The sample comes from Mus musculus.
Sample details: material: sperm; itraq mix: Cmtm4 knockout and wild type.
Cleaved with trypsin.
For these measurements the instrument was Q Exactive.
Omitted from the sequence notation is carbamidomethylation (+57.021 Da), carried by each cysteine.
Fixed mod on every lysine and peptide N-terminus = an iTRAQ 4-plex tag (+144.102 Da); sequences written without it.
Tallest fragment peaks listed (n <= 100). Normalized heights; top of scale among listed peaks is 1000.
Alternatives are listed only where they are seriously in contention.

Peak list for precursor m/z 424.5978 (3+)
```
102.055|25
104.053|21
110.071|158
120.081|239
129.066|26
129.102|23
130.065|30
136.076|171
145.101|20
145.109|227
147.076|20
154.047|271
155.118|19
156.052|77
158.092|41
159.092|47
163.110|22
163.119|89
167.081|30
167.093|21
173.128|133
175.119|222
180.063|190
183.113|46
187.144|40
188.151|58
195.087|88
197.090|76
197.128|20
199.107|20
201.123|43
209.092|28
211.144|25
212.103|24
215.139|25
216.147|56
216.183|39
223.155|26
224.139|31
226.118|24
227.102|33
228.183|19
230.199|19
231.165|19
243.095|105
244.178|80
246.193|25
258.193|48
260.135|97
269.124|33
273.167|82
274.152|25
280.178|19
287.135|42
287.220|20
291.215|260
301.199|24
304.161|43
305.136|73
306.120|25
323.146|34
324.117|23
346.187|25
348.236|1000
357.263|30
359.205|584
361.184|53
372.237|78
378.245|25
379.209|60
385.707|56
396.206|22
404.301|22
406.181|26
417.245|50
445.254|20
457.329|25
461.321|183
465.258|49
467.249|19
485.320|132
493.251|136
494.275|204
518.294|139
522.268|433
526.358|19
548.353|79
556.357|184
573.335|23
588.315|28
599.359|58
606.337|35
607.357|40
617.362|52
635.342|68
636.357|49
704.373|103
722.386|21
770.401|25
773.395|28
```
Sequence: QVLAVVTIER
Reliability: fairly high
Explained intensity: 17%
Backbone bonds with an ion: 9 of 9
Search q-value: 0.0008
Neutral mass: 1270.772 Da
Stretches of unproven order: none
Annotated peaks: 102.055 is imm E | 145.109 is cleaved tag | 158.092 is y1-NH3 | 175.119 is y1 | 273.167 is b1 | 287.135 is y2-NH3 | 304.161 is y2 | 372.237 is b2 | 417.245 is y3 | 457.329 is a3 | 485.320 is b3 | 518.294 is y4 | 556.357 is b4 | 617.362 is y5